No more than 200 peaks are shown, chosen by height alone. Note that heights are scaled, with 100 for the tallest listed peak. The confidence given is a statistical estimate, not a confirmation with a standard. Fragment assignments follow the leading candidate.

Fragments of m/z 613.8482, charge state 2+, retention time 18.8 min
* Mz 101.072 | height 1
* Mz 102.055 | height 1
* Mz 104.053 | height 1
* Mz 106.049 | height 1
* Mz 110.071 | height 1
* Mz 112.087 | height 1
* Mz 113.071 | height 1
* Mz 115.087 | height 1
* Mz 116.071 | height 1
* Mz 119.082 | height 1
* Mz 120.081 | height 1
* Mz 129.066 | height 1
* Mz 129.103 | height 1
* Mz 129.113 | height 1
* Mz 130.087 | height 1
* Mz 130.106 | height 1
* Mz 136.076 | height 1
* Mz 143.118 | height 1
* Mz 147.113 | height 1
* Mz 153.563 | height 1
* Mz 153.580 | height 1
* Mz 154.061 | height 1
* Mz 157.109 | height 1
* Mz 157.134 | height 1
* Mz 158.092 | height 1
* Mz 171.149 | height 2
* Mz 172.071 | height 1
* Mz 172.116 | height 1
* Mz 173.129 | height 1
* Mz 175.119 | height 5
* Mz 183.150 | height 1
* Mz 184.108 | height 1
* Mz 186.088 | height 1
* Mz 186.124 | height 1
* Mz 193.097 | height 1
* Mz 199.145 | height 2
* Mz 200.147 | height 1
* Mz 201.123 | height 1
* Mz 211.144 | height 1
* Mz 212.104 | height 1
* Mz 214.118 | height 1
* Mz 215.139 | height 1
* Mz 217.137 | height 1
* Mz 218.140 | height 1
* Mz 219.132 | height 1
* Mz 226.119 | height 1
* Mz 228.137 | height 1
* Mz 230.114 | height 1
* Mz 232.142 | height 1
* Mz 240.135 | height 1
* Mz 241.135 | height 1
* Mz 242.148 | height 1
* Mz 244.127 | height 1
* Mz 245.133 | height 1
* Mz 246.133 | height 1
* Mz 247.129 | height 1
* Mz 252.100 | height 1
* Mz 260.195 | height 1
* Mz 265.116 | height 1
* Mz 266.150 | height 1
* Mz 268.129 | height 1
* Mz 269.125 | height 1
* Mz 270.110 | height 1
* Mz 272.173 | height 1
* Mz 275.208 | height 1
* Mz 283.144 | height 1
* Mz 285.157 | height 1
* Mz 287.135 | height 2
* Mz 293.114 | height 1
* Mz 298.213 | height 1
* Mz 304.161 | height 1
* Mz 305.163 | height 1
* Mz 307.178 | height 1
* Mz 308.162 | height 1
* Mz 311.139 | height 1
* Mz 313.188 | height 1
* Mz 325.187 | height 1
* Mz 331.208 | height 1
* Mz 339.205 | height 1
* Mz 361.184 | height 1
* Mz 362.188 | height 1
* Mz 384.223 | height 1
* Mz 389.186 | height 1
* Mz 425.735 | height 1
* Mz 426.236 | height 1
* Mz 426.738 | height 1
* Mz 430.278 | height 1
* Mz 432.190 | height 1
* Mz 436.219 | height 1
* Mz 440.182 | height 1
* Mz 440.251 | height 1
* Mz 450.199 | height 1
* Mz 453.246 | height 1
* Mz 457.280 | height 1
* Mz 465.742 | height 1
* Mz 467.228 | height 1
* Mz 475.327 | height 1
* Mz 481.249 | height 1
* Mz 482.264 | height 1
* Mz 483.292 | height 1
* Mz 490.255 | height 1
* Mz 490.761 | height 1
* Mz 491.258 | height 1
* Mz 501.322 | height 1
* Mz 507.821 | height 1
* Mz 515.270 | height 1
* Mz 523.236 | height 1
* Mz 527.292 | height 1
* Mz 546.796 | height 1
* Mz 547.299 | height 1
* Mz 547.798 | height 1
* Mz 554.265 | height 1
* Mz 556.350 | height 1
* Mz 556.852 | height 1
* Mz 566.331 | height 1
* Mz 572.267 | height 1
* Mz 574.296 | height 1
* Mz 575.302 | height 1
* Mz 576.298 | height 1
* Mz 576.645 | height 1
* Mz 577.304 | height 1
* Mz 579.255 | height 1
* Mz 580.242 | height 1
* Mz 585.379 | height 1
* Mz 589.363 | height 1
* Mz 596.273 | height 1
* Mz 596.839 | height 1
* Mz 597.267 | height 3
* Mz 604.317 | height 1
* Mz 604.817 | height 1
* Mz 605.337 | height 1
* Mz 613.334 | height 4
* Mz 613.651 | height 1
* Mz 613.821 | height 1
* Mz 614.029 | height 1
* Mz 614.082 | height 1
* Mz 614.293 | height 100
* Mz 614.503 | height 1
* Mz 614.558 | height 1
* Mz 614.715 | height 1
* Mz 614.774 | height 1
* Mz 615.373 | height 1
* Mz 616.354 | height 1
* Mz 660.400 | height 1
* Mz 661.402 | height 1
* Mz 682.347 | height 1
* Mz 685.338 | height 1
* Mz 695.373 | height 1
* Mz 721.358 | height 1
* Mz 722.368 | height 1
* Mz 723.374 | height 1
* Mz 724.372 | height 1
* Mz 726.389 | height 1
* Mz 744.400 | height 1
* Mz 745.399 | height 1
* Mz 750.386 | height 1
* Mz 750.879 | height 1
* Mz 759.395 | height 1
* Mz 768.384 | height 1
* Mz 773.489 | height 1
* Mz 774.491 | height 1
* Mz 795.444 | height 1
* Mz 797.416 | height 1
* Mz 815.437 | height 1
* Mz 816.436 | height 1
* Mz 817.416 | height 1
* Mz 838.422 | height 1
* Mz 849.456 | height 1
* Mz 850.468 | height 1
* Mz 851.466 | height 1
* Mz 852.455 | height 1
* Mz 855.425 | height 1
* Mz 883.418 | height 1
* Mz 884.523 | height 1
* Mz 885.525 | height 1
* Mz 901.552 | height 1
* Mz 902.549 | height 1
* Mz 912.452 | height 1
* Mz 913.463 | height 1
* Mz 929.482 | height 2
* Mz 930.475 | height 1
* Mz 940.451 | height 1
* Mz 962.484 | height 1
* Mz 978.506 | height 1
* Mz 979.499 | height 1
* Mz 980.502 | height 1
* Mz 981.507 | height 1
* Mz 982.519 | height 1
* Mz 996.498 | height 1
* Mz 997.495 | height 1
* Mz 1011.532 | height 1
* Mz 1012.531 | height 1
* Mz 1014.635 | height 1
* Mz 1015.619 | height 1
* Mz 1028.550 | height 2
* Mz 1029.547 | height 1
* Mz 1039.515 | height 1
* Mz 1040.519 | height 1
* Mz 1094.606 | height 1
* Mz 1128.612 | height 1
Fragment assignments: 175.12 = y1+, 232.14 = y2+, 331.21 = y3+, 430.28 = y4+, 744.40 = y7+, 815.44 = y8+, 929.48 = y9+, 1028.55 = y10+, 199.15 = b2+, 298.21 = b3+, 483.29 = b5+, 797.42 = b8+, 157.11 = y1-H2O+, 158.09 = y1-NH3+, 912.45 = y9-NH3+, 1011.53 = y10-NH3+, 171.15 = a2+, 605.34 = precursor-NH3++, 285.16 = int VNA, 313.19 = int VVN, 384.22 = int VVNA, 102.06 = imm E, 112.09 = imm R-NH3, 129.11 = imm R, 200.15 = b2+ isotope, 745.40 = y7+ isotope, 816.44 = y8+ isotope, 913.46 = y9-NH3+ isotope, 1012.53 = y10-NH3+ isotope, 1029.55 = y10+ isotope
First choice: VVVNAENAVVGR, confident
PTMs: none
Precursor error: +3.2 ppm
Intensity explained: 11%
Cleavages seen: 8 of 11
Taxon: Methanococcus maripaludis
Observed mass: 1225.682 Da
Order not fixed by the main ion series: E6-A8

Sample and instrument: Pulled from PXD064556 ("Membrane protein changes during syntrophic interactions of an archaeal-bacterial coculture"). Organisms in this study: Nitratidesulfovibrio vulgaris str. Hildenborough and Methanococcus maripaludis S2. The sample: treatment: monoculture; material: whole cells; medium: CCMA medium, anaerobic, 37 °C; time: stationary phase. The enzyme used for digestion was trypsin. These are HCD spectra acquired on Orbitrap Exploris 480.